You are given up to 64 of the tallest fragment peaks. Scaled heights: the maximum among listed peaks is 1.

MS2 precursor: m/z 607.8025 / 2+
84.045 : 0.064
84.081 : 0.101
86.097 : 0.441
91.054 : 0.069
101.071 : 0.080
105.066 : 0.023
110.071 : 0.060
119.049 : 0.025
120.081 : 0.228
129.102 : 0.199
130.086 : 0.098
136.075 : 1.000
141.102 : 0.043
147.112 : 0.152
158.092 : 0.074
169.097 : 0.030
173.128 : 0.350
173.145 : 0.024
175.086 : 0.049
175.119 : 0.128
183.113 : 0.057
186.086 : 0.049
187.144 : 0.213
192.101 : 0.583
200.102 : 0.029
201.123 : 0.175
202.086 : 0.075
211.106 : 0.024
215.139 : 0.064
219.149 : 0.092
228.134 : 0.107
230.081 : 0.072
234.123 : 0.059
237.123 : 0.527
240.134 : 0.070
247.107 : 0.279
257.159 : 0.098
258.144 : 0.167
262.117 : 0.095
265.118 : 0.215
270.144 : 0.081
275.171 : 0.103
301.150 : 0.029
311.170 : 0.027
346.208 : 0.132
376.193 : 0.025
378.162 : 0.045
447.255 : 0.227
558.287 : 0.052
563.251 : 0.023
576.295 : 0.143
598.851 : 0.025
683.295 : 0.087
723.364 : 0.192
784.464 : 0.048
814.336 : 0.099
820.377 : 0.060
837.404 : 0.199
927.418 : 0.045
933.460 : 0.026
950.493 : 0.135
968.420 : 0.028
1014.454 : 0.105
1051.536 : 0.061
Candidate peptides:
* YTLNFETAQK (0.99)
Formula: C55H83N13O18
Calculated mass: 1213.5979 Da
Precursor error: -6.1 ppm
Explained intensity: 68%
Backbone bonds with an ion: 9 of 9
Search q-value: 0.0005
Protein match: Versican core protein (VCAN, A0ABI7Z9G7)
Protein positions: 162-171
Neutral mass: 1213.590 Da
Stretches of unproven order: none
Explained peaks:
84.045 : 0.064 [E-H2O immonium]
84.081 : 0.101 [K-NH3 immonium]
86.097 : 0.441 [L/I immonium]
91.054 : 0.069 [?]
101.071 : 0.080 [Q immonium]
105.066 : 0.023 [?]
110.071 : 0.060 [?]
119.049 : 0.025 [?]
120.081 : 0.228 [F immonium]
129.102 : 0.199 [y1-H2O]
130.086 : 0.098 [y1-NH3]
136.075 : 1.000 [Y immonium]
141.102 : 0.043 [?]
147.112 : 0.152 [y1]
158.092 : 0.074 [?]
169.097 : 0.030 [?]
173.128 : 0.350 [?]
173.145 : 0.024 [?]
175.086 : 0.049 [?]
175.119 : 0.128 [?]
183.113 : 0.057 [?]
186.086 : 0.049 [?]
187.144 : 0.213 [internal TL-CO]
192.101 : 0.583 [?]
200.102 : 0.029 [internal AQ]
201.123 : 0.175 [?]
202.086 : 0.075 [?]
211.106 : 0.024 [?]
215.139 : 0.064 [internal TL]
219.149 : 0.092 [?]
228.134 : 0.107 [internal LN]
230.081 : 0.072 [?]
234.123 : 0.059 [internal NF-CO]
237.123 : 0.527 [a2]
240.134 : 0.070 [?]
247.107 : 0.279 [b2-H2O]
257.159 : 0.098 [y2-H2O]
258.144 : 0.167 [y2-NH3]
262.117 : 0.095 [internal NF]
265.118 : 0.215 [b2]
270.144 : 0.081 [?]
275.171 : 0.103 [y2]
301.150 : 0.029 [internal TAQ]
311.170 : 0.027 [?]
346.208 : 0.132 [y3]
376.193 : 0.025 [?]
378.162 : 0.045 [internal FET]
447.255 : 0.227 [y4]
558.287 : 0.052 [y5-H2O]
563.251 : 0.023 [?]
576.295 : 0.143 [y5]
598.851 : 0.025 [?]
683.295 : 0.087 [?]
723.364 : 0.192 [y6]
784.464 : 0.048 [?]
814.336 : 0.099 [?]
820.377 : 0.060 [y7-NH3]
837.404 : 0.199 [y7]
927.418 : 0.045 [?]
933.460 : 0.026 [y8-NH3]
950.493 : 0.135 [y8]
968.420 : 0.028 [?]
1014.454 : 0.105 [?]
1051.536 : 0.061 [y9]

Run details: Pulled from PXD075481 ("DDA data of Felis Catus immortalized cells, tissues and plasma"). organism=Felis catus. Resource study building a PeptideAtlas of the domestic cat proteome from immortalized feline cell lines, several tissues and serum using DDA proteomics. Tissues come from a single healthy cat, acquired as technical replicate runs; the aim is identification coverage, not comparison between groups. Sample conditions: material: brain tissue; health: healthy. Digestion protease: trypsin. Data were collected with HCD fragmentation on Q Exactive HF.